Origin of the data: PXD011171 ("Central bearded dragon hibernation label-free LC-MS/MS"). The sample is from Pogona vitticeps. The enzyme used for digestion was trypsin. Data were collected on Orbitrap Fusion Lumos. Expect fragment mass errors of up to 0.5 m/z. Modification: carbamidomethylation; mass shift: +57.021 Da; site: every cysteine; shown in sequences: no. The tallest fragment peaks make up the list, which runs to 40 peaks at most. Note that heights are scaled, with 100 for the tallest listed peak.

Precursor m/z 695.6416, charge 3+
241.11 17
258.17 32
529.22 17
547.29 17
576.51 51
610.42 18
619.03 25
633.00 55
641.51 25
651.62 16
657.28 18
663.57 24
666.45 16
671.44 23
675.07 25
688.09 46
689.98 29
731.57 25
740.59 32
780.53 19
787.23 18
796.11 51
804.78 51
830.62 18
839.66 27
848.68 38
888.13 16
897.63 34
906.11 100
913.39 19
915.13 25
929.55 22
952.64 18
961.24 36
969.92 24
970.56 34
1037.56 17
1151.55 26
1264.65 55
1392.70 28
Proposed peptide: SKHSPNEEQNIQSESDQQ
Match confidence: confident
Close rivals: none found
Elemental formula: C82H129N27O37; Theoretical neutral mass: 2083.9043 Da; Matched intensity: 63%; Backbone bonds with an ion: 10 of 17; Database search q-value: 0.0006; Protein's organism: Pogona vitticeps; Order not fixed by the main ion series: S1-E7, E8-Q9
Assignments:
241.11 17 = unassigned
258.17 32 = y2-NH3
529.22 17 = unassigned
547.29 17 = unassigned
576.51 51 = b10(2+)
610.42 18 = unassigned
619.03 25 = unassigned
633.00 55 = b11(2+)
641.51 25 = unassigned
651.62 16 = unassigned
657.28 18 = unassigned
663.57 24 = unassigned
666.45 16 = unassigned
671.44 23 = unassigned
675.07 25 = unassigned
688.09 46 = b12-H2O(2+)
689.98 29 = precursor-H2O(3+)
731.57 25 = b13-H2O(2+)
740.59 32 = b13(2+)
780.53 19 = b7
787.23 18 = unassigned
796.11 51 = b14-H2O(2+)
804.78 51 = b14(2+)
830.62 18 = unassigned
839.66 27 = b15-H2O(2+)
848.68 38 = b15(2+)
888.13 16 = unassigned
897.63 34 = unassigned
906.11 100 = b16(2+)
913.39 19 = unassigned
915.13 25 = unassigned
929.55 22 = unassigned
952.64 18 = unassigned
961.24 36 = b17-H2O(2+)
969.92 24 = b17(2+)
970.56 34 = unassigned
1037.56 17 = b9
1151.55 26 = b10
1264.65 55 = b11
1392.70 28 = b12